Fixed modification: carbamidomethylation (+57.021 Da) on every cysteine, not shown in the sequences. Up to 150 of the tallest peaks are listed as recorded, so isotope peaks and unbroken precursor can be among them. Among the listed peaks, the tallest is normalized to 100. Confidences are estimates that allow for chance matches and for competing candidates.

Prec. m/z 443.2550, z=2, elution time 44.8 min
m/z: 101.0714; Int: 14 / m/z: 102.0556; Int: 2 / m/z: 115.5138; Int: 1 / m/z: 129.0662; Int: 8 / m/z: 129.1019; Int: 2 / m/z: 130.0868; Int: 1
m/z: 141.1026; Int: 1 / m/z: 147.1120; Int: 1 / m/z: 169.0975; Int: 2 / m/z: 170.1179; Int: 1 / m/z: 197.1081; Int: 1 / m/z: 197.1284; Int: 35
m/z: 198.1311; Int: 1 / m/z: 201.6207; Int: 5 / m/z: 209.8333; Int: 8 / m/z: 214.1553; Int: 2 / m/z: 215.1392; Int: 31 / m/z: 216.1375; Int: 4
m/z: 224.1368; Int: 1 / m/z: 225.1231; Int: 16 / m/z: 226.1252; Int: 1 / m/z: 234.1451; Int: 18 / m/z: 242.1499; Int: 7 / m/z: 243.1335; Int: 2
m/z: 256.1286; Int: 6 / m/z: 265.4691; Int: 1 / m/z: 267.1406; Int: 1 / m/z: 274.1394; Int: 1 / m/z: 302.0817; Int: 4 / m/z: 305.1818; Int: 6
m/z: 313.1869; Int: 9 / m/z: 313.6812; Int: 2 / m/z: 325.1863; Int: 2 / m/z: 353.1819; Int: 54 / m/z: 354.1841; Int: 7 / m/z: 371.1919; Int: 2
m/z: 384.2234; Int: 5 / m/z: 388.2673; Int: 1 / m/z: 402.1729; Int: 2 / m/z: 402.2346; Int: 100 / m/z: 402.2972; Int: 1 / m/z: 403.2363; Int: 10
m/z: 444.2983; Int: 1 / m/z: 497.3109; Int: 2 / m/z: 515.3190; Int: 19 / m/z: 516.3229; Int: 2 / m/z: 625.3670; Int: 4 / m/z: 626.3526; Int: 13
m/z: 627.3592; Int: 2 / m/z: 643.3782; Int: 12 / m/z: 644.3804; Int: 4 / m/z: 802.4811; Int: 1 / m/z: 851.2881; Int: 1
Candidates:
- EIQIPASK | almost certain
Formula: C39H68N10O13; Bond coverage: 6 of 7; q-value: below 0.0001; Observed mass: 884.495 Da
Marked peaks: Imm-Q 101.0714 | a1 102.0556 | y1-H2O 129.1019 | y1-NH3 130.0868 | int(PA-CO) 141.1026 | y1 147.1120 | int(PA) 169.0975 | y4 2+ 201.6207 | int(IQ-CO) 214.1553 | a2 215.1392 | b2-H2O 225.1231 | b2-H2O isotope 226.1252 | y2 234.1451 | int(IQ) 242.1499 | b2 243.1335 | int(PAS) 256.1286 | y3 305.1818 | y6-H2O 2+ 313.1869 | y6-NH3 2+ 313.6812 | b3-H2O 353.1819 | b3-H2O isotope 354.1841 | b3 371.1919 | y4-H2O 384.2234 | y4 402.2346 | y4 isotope 403.2363 | y5-H2O 497.3109 | y5 515.3190 | y5 isotope 516.3229 | y6-H2O 625.3670 | y6-NH3 626.3526 | y6-NH3 isotope 627.3592 | y6 643.3782 | y6 isotope 644.3804

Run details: Conditions of this sample: organism: Liquorilactobacillus hordei; strain: TMW 1.1822; material: whole culture cells; treatment: none (single culture); time: 10 hour; medium: water kefir medium. Protease for the digest: trypsin. Instrument: Q Exactive HF (fragmentation by HCD).